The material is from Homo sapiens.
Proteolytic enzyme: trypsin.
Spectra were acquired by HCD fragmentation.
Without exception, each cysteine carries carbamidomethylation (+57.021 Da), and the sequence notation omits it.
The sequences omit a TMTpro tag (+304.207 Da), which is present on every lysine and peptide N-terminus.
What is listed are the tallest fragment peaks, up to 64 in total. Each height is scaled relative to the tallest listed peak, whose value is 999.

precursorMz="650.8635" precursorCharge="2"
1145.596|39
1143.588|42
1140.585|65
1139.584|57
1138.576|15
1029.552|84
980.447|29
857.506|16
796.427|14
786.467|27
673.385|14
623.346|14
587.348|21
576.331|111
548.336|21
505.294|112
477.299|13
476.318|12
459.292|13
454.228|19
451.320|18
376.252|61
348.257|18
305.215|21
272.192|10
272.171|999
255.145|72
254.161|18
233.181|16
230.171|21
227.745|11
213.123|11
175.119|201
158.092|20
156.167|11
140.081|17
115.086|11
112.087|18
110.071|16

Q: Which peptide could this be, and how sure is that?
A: {"AEAPLAGDPR": 0.99}

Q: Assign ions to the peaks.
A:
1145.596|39 n/a
1143.588|42 n/a
1140.585|65 n/a
1139.584|57 n/a
1138.576|15 n/a
1029.552|84 b8
980.447|29 n/a
857.506|16 b6
796.427|14 y8
786.467|27 b5
673.385|14 b4
623.346|14 n/a
587.348|21 n/a
576.331|111 b3
548.336|21 a3
505.294|112 b2
477.299|13 a2
476.318|12 n/a
459.292|13 n/a
454.228|19 int. PLAGD
451.320|18 n/a
376.252|61 b1
348.257|18 a1
305.215|21 intact tag
272.192|10 n/a
272.171|999 y2
255.145|72 y2-17
254.161|18 y2-18
233.181|16 n/a
230.171|21 n/a
227.745|11 n/a
213.123|11 n/a
175.119|201 y1
158.092|20 y1-17
156.167|11 n/a
140.081|17 n/a
115.086|11 n/a
112.087|18 imm. R-17
110.071|16 n/a

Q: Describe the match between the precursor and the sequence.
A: The error is +1.3 ppm relative to the theoretical m/z of 650.8627.

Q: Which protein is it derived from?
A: Sphingosine-1-phosphate phosphatase 1 (SGPP1, Q9BX95), residues 45 to 54.

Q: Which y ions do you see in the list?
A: y1, y2 and y8.

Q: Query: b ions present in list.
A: b1, b2, b3, b4, b5, b6 and b8.